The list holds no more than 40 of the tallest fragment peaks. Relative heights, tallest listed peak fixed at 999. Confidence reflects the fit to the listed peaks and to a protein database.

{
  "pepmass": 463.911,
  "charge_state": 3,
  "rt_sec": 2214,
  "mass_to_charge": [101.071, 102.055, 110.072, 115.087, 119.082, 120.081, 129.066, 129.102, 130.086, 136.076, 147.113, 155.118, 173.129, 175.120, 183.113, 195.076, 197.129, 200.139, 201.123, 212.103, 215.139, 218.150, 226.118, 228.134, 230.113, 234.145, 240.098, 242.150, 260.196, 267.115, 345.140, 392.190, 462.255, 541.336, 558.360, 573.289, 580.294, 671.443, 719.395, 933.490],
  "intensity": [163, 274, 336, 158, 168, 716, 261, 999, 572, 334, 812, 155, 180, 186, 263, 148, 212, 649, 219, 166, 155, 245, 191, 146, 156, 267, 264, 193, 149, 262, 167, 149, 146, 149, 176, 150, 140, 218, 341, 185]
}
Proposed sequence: NLTQDVSEDKLK
Probability: 90%
Explained intensity: 43%; Neutral mass: 1388.711 Da; Stretches of unproven order: N1-L2, T3-Q4, D5-V6, S7-K10
Identified fragments: 147.11 [y1 +K]; 260.20 [y2 +L]; 719.40 [y6]; 933.49 [y8 +DV]; 228.13 [b2 +NL]; 129.10 [y1-H2O]; 130.09 [y1-NH3]; 573.29 [y10-NH3^2]; 200.14 [a2]; 345.14 [internal TQD]; 101.07 [imm(Q)]; 102.06 [imm(E)]

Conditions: Species sampled: Drosophila melanogaster. Digested with trypsin. Instrument used: Q Exactive. Fragmentation used: HCD.